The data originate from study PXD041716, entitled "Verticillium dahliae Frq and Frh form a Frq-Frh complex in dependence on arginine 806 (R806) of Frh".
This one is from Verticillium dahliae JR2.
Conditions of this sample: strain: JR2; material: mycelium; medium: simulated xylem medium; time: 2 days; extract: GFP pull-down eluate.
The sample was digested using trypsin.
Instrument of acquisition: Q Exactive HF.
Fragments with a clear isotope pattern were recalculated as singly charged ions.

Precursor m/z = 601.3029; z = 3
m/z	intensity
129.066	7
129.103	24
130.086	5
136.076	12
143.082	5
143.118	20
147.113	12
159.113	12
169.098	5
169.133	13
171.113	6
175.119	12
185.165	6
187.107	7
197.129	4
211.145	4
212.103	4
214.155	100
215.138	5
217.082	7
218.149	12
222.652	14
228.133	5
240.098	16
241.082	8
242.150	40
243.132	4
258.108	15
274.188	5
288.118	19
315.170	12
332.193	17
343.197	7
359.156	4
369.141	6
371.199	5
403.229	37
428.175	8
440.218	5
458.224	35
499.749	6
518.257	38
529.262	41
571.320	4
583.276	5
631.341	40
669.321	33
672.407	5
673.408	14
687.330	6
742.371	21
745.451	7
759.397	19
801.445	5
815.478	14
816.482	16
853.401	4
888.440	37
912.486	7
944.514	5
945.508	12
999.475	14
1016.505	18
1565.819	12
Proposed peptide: [Carbamidomethyl]-AITDAASVQEQLDANAK - 0.90
Bonds covered: 15 of 16; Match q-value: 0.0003; Protein: 5-methyltetrahydropteroyltriglutamate--homocysteine S-methyltransferase (BJF96_g7492, A0A2J8FR33)
Matched peaks: 129.066 b1+, 129.103 y1-H2O+, 130.086 y1-NH3+, 143.082 int. AA, 147.113 y1+, 159.113 int. SV-CO, 169.098 int. SV-H2O, 187.107 int. SV, 197.129 int. IT-H2O, 214.155 a2+, 215.138 int. IT, 217.082 int. TD, 218.149 y2+, 228.133 int. VQ, 240.098 int. QE-H2O, 242.150 b2+, 258.108 int. QE, 288.118 int. TDA, 315.170 y3-NH3+, 332.193 y3+, 343.197 b3+, 359.156 int. TDAA, 371.199 y7-H2O++, 403.229 y4+, 440.218 b4-H2O+, 458.224 b4+, 499.749 y9-H2O++, 518.257 y5+, 529.262 b5+, 631.341 y6+, 669.321 b7-H2O+, 687.330 b7+, 742.371 y7-NH3+, 759.397 y7+, 888.440 y8+, 999.475 y9-NH3+, 1016.505 y9+